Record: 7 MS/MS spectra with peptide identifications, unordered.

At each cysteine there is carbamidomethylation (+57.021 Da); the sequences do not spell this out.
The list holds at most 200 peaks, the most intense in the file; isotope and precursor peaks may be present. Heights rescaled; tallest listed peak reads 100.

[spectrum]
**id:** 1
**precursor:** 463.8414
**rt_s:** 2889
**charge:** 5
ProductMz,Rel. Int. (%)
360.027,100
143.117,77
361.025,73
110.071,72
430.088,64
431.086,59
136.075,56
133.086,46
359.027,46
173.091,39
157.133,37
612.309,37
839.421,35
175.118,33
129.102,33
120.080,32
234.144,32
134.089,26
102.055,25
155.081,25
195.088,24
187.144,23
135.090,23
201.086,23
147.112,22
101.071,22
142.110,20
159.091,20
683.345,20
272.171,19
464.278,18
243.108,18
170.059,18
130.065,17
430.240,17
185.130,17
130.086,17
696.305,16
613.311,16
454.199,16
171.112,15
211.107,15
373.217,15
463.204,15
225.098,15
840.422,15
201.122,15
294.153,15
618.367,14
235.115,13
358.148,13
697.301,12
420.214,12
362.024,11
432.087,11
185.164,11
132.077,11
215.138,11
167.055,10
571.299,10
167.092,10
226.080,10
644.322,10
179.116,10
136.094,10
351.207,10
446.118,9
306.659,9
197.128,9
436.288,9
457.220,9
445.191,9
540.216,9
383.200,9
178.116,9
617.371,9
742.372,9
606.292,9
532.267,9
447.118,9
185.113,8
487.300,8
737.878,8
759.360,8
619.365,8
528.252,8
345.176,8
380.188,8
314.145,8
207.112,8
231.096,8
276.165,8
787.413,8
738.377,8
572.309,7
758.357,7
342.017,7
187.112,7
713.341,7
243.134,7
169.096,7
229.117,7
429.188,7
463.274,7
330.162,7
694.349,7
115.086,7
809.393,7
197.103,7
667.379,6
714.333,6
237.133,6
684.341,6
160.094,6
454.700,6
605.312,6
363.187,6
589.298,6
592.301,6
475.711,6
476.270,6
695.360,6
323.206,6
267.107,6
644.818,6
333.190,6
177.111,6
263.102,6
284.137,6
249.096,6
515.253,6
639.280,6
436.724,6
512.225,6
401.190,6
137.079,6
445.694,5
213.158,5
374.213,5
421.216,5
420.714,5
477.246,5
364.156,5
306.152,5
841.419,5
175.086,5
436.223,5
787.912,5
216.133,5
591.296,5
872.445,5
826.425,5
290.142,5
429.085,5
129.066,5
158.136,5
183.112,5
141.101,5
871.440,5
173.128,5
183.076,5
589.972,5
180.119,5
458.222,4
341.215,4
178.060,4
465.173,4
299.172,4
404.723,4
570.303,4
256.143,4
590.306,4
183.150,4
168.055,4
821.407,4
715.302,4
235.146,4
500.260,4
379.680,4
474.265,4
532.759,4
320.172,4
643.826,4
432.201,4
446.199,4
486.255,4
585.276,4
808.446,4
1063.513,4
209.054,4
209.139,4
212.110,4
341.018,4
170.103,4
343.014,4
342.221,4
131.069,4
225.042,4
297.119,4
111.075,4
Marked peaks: 147.112 y1, 234.144 y2, 363.187 y3, 476.270 y4, 605.312 y5, 742.372 y6, 839.421 y7, 420.214 y7(2+), 1063.513 y9, 532.267 y9(2+), 737.878 y13(2+), 589.972 y16(3+), 644.322 y17(3+), 185.130 b2, 570.303 b11(2+), 787.413 b15(2+), 129.102 y1-18, 130.086 y1-17, 216.133 y2-18, 345.176 y3-18, 173.091 y3-18(2+), 294.153 y5-18(2+), 821.407 y7-18, 643.826 y11-18(2+), 157.133 a2, 299.172 int(GIQ), 330.162 int(LES), 358.148 int(YGH), 429.188 int(AYGH), 457.220 int(YGHV), 477.246 int(PHEL), 101.071 Q immonium, 102.055 E immonium, 110.071 H immonium, 136.075 Y immonium, 111.075 H immonium iso1, 137.079 Y immonium iso1, 158.136 a2 iso1, 235.146 y2 iso1, 420.714 y7(2+) iso1, 421.216 y7(2+) iso2, 458.222 int(YGHV) iso1, 590.306 y16(3+) iso1, 738.377 y13(2+) iso1, 787.912 b15(2+) iso1, 840.422 y7 iso1, 841.419 y7 iso2
Suggested sequence: LAEAYGHVGIQISHPHELESK (prob. 99%)
Cleavages seen: 13 of 20
Measured neutral mass: 2314.171 Da

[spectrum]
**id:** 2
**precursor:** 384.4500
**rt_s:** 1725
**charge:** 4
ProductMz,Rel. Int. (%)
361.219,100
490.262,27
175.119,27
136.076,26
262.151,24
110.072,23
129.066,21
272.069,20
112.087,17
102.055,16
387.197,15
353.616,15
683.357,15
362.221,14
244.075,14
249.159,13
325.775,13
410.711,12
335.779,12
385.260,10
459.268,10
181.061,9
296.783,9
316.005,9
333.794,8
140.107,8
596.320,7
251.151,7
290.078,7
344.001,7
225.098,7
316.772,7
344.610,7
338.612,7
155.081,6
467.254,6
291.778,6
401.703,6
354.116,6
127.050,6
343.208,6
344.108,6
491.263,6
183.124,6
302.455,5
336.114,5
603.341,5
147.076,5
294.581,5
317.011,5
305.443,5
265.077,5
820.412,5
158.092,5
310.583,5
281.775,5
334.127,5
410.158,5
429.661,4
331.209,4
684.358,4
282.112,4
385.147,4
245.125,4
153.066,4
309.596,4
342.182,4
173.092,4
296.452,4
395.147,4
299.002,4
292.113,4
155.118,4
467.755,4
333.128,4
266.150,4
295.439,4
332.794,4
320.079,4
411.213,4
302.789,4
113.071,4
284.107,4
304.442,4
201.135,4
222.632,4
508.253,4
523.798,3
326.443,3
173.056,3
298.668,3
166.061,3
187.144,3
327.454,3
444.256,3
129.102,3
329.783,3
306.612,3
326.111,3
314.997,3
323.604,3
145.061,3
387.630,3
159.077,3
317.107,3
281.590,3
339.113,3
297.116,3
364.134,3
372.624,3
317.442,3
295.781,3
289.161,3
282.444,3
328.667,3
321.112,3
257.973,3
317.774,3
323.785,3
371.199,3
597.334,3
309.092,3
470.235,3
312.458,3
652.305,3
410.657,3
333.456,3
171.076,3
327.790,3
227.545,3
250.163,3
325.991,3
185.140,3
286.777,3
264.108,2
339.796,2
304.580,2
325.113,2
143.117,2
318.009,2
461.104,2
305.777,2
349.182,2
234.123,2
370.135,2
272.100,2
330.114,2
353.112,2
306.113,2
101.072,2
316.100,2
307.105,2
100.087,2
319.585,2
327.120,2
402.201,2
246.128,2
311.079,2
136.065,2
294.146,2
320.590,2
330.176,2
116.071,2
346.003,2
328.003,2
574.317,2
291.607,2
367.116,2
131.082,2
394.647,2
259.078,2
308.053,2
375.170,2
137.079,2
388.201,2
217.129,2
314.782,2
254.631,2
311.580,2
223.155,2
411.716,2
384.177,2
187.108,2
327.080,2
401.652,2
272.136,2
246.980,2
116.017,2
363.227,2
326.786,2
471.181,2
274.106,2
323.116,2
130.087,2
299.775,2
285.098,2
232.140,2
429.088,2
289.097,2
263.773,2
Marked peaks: 175.119 y1, 289.161 y2, 459.268 y4, 596.320 y5, 298.668 y5(2+), 683.357 y6, 342.182 y6(2+), 820.412 y7, 410.711 y7(2+), 467.254 y8(2+), 523.798 y9(2+), 574.317 y10(2+), 159.077 b2, 274.106 b3, 470.235 b9(2+), 158.092 y1-17, 272.136 y2-17, 401.703 y7-18(2+), 370.135 b4-18, 471.181 b5-18, 131.082 a2, 110.072 H immonium, 112.087 R-17 immonium, 402.201 y7-18(2+) iso1, 411.213 y7(2+) iso1, 411.716 y7(2+) iso2, 467.755 y8(2+) iso1, 684.358 y6 iso1
Suggested sequence: TGDNTLIHSHGINR (prob. 99%)
Cleavages seen: 11 of 13
Measured neutral mass: 1533.771 Da

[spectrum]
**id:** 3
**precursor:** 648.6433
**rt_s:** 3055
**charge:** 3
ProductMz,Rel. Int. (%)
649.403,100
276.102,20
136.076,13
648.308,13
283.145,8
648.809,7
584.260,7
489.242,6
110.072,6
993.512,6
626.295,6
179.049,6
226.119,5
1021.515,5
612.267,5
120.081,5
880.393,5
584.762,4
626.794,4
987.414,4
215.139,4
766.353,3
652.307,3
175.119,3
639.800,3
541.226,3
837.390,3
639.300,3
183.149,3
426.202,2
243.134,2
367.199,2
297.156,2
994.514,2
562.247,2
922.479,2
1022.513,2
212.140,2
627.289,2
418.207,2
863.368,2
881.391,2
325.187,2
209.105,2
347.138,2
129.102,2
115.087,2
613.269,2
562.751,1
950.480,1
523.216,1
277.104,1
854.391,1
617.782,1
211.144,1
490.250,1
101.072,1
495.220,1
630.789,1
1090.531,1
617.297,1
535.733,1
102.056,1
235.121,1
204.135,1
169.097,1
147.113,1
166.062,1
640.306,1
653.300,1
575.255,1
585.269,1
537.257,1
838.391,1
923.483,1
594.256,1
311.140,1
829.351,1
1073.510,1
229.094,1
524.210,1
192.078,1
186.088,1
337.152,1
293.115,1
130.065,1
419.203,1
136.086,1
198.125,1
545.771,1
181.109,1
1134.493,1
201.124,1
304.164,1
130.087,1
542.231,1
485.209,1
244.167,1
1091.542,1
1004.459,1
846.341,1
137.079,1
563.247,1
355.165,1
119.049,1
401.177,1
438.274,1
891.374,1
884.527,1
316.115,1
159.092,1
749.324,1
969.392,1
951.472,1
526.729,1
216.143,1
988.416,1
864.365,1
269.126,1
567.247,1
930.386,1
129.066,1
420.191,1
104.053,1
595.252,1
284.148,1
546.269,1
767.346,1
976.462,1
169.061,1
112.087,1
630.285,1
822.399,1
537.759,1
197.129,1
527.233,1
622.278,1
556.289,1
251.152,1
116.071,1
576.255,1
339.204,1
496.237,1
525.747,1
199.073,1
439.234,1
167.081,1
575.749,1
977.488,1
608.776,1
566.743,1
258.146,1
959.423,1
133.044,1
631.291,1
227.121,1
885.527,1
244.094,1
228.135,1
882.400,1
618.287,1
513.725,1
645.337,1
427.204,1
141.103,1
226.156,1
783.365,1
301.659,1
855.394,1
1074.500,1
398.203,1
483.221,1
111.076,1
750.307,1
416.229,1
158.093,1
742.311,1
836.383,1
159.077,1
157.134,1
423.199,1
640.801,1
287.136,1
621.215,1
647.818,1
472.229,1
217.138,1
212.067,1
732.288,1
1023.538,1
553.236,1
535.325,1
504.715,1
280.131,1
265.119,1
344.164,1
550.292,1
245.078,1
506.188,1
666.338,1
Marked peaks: 175.119 y1, 304.164 y2, 418.207 y3, 489.242 y4, 652.307 y5, 766.353 y6, 880.393 y7, 1090.531 y9, 545.771 y9(2+), 243.134 b2, 783.365 b7, 854.391 b8, 158.093 y1-17, 287.136 y2-17, 401.177 y3-17, 749.324 y6-17, 863.368 y7-17, 976.462 y8-17, 1073.510 y9-17, 537.257 y9-17(2+), 630.285 y11-17(2+), 836.383 b8-18, 215.139 a2, 297.156 int(PQA), 316.115 int(AED), 325.187 int(PLN), 426.202 int(EPQA), 439.234 int(PLNN), 541.226 int(PQAED), 612.267 int(PQAEDA), 101.072 Q immonium, 102.056 E immonium, 112.087 R-17 immonium, 136.076 Y immonium, 137.079 Y immonium iso1, 216.143 a2 iso1, 427.204 int(EPQA) iso1, 490.250 y4 iso1, 537.759 y9-17(2+) iso1, 542.231 int(PQAED) iso1, 546.269 y9(2+) iso1, 613.269 int(PQAEDA) iso1, 855.394 b8 iso1, 864.365 y7-17 iso1, 881.391 y7 iso1, 882.400 y7 iso2, 1091.542 y9 iso1
Suggested sequence: LEPQAEDAPLNNYANER (prob. 99%)
Cleavages seen: 10 of 16
Measured neutral mass: 1942.908 Da

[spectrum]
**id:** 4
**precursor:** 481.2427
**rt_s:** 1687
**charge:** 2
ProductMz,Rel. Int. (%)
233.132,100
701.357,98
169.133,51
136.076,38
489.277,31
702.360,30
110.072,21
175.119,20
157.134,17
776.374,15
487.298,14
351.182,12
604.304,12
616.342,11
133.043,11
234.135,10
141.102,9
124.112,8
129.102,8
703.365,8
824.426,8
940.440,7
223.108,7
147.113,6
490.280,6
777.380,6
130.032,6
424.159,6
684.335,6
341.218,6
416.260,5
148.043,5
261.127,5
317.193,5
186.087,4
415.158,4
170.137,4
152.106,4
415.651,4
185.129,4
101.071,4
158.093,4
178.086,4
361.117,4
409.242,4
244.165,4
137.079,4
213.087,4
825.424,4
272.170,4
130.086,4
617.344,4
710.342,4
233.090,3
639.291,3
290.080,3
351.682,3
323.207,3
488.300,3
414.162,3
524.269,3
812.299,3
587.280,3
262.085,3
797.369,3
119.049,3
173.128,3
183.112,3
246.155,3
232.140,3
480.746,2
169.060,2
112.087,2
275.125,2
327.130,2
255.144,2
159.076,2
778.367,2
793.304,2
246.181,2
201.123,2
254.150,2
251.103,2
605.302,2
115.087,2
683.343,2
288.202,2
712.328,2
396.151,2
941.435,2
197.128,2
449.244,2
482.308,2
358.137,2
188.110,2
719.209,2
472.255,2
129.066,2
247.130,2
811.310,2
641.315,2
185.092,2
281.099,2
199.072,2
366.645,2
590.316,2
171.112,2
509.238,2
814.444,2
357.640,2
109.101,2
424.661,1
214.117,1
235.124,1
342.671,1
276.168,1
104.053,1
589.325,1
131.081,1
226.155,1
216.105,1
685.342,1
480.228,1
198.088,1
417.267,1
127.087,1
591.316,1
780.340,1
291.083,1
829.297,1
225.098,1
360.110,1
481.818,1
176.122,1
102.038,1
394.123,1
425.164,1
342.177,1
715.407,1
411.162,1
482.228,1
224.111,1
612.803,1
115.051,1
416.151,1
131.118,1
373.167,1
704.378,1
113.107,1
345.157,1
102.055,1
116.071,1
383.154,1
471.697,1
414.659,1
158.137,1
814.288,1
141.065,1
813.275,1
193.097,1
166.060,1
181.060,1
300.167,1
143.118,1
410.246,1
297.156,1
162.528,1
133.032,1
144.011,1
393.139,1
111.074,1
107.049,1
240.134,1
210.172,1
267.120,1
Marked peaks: 175.119 y1, 288.202 y2, 489.277 y4, 604.304 y5, 701.357 y6, 351.182 y6(2+), 814.444 y7, 261.127 b2, 158.093 y1-17, 472.255 y4-17, 587.280 y5-17, 683.343 y6-18, 684.335 y6-17, 342.177 y6-18(2+), 342.671 y6-17(2+), 197.128 b2-64, 233.132 a2, 449.244 prec-64(2+), 173.128 int(SL-28), 183.112 int(SL-18), 185.092 int(PD-28), 201.123 int(SL), 213.087 int(PD), 327.130 int(PDN), 414.162 int(PDNS), 104.053 M immonium, 112.087 R-17 immonium, 176.122 y1 iso1, 234.135 a2 iso1, 351.682 y6(2+) iso1, 490.280 y4 iso1, 605.302 y5 iso1, 685.342 y6-17 iso1, 702.360 y6 iso1, 703.365 y6 iso2
Suggested sequence: M(+15.99)IPDNSLR (prob. 99%)
Cleavages seen: 6 of 7
Measured neutral mass: 960.471 Da

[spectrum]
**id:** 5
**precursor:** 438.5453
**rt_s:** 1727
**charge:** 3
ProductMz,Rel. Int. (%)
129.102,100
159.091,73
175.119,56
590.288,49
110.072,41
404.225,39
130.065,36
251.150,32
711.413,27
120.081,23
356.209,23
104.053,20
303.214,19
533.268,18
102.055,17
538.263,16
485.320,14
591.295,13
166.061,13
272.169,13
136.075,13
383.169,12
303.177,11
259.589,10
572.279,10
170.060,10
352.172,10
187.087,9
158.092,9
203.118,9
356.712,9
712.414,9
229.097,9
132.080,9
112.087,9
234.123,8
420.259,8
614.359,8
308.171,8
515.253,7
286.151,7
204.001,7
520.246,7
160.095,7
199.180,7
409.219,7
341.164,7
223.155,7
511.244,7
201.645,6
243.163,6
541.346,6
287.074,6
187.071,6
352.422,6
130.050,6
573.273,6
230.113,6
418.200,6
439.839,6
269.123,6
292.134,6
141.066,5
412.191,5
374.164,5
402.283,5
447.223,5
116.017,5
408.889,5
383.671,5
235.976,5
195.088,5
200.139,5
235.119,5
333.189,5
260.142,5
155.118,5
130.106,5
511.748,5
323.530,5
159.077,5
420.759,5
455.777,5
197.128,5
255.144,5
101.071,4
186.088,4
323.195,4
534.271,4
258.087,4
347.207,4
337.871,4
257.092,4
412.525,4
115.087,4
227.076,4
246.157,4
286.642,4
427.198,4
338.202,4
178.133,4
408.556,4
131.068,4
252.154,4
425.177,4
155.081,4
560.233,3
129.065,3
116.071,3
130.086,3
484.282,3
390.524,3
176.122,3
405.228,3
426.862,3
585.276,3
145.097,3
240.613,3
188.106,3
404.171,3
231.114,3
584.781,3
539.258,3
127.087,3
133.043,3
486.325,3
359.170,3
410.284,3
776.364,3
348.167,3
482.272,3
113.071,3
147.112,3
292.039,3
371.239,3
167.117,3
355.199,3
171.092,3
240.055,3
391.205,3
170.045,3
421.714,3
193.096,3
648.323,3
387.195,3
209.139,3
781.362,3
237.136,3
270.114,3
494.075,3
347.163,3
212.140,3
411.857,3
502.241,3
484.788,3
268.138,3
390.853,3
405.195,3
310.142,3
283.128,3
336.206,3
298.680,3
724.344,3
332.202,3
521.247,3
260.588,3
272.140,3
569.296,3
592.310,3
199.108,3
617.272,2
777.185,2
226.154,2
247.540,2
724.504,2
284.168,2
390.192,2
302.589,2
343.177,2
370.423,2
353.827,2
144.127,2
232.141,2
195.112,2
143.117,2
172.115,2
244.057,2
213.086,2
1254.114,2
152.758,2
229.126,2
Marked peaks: 175.119 y1, 303.177 y2, 404.225 y3, 533.268 y4, 590.288 y5, 776.364 y6, 251.150 b2, 308.171 b3, 409.219 b4, 538.263 b5, 724.344 b6, 781.362 b7, 158.092 y1-17, 286.151 y2-17, 387.195 y3-17, 515.253 y4-18, 572.279 y5-18, 286.642 y5-18(2+), 391.205 b4-18, 520.246 b5-18, 223.155 a2, 425.177 int(HGTE), 101.071 Q immonium, 102.055 E immonium, 110.072 H immonium, 112.087 R-17 immonium, 159.091 W immonium, 160.095 W immonium iso1, 176.122 y1 iso1, 252.154 b2 iso1, 405.228 y3 iso1, 521.247 b5-18 iso1, 534.271 y4 iso1, 591.295 y5 iso1
Suggested sequence: LHGTEWGETQR (prob. 99%)
Cleavages seen: 9 of 10
Measured neutral mass: 1312.614 Da

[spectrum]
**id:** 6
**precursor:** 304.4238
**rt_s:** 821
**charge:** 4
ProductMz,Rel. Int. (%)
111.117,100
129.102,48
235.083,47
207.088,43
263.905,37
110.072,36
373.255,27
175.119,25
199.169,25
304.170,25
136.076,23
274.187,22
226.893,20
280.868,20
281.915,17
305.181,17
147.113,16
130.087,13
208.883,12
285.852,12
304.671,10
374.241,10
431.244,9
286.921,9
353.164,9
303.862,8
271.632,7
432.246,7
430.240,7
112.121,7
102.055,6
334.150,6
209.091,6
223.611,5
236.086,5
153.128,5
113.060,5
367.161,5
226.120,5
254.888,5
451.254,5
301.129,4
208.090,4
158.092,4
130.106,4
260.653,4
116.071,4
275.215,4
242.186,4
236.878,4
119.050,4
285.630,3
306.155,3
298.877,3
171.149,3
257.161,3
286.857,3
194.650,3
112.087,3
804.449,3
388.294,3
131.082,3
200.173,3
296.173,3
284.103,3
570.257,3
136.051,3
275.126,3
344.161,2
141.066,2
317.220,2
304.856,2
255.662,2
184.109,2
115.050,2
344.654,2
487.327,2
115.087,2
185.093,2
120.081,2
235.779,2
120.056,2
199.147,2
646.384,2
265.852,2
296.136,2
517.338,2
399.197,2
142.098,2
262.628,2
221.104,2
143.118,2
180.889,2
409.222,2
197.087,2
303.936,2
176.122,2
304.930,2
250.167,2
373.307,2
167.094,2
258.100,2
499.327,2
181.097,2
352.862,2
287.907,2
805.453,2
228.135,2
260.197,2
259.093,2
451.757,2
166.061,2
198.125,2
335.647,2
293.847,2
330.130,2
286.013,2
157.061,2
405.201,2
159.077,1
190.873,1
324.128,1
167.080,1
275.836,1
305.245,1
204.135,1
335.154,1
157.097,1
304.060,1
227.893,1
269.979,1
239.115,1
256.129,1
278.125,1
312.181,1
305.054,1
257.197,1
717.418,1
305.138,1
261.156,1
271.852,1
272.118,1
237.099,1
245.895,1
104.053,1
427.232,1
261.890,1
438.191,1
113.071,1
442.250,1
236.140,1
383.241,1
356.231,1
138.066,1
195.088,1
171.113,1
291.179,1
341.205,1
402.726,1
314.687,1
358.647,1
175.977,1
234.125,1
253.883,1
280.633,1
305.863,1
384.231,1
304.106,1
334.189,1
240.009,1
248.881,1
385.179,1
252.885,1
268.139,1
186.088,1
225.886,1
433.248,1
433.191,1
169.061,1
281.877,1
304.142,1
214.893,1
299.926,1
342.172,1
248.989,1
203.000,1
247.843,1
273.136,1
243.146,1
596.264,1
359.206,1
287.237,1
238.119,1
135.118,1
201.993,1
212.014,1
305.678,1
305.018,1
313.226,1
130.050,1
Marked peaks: 147.113 y1, 388.294 y3, 194.650 y3(2+), 517.338 y4, 646.384 y5, 717.418 y6, 359.206 y6(2+), 804.449 y7, 402.726 y7(2+), 451.254 y8(2+), 186.088 b2, 129.102 y1-18, 130.087 y1-17, 257.197 y2-18, 499.327 y4-18, 250.167 y4-18(2+), 314.687 y5-18(2+), 442.250 y8-18(2+), 169.061 b2-17, 296.173 b3-18, 405.201 b8-18(2+), 158.092 a2, 299.926 prec-18(4+), 102.055 E immonium, 130.106 y1-18 iso1, 451.757 y8(2+) iso1, 805.453 y7 iso1
Suggested sequence: ANKPSAEELKK (prob. 90%)
Cleavages seen: 8 of 10
Measured neutral mass: 1213.666 Da

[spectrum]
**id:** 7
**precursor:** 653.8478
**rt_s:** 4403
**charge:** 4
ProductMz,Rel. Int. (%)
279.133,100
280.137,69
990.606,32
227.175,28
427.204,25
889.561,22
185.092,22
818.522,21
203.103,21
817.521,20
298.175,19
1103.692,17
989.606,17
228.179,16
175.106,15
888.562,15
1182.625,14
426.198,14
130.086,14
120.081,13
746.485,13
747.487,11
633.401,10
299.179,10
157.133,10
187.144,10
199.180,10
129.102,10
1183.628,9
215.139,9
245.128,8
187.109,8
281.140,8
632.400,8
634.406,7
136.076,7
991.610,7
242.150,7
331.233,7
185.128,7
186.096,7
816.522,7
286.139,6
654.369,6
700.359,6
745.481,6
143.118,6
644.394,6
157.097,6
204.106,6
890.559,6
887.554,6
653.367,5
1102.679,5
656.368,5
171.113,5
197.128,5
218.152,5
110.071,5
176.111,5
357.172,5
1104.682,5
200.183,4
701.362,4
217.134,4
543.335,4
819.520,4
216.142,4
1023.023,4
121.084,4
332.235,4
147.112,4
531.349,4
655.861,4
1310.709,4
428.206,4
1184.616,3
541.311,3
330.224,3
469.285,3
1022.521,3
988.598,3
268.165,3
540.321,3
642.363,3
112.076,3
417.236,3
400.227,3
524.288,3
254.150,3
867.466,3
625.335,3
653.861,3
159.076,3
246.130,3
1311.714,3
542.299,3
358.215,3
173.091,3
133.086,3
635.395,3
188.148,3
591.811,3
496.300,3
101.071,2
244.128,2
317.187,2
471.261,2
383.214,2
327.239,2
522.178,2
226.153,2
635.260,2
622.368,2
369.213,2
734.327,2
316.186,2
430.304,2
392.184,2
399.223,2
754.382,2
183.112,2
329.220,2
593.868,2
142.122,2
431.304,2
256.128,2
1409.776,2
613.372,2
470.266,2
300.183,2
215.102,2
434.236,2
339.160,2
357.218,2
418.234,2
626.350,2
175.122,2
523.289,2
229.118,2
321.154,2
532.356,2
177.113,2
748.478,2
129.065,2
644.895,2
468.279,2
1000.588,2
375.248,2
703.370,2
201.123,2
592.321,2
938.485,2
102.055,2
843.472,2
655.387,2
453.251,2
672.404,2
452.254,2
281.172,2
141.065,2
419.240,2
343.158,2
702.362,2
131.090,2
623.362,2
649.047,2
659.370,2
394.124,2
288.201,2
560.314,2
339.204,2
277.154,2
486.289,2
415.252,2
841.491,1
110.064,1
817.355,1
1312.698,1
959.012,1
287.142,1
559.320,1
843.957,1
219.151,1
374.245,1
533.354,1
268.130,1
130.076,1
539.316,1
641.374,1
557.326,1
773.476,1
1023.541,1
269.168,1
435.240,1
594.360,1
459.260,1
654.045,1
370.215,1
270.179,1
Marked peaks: 175.122 y1, 383.214 y3, 496.300 y4, 625.335 y5, 754.382 y6, 867.466 y7, 434.236 y7(2+), 1182.625 y10, 591.811 y10(2+), 1310.709 y11, 655.861 y11(2+), 1409.776 y12, 843.472 y14(2+), 1022.521 y18(2+), 185.128 b2, 242.150 b3, 470.266 b5, 626.350 b7, 452.254 b5-18, 157.133 a2, 102.055 E immonium, 110.071 H immonium, 120.081 F immonium, 136.076 Y immonium, 656.368 y11(2+) iso1, 1023.023 y18(2+) iso1, 1183.628 y10 iso1, 1311.714 y11 iso1
Suggested sequence: IAGLDVGADDYLVKPFALEELHAR (prob. 90%)
Cleavages seen: 15 of 23
Measured neutral mass: 2611.362 Da

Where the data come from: Digestion was done with trypsin. The spectra come from Q Exactive HF, and fragmentation was by HCD.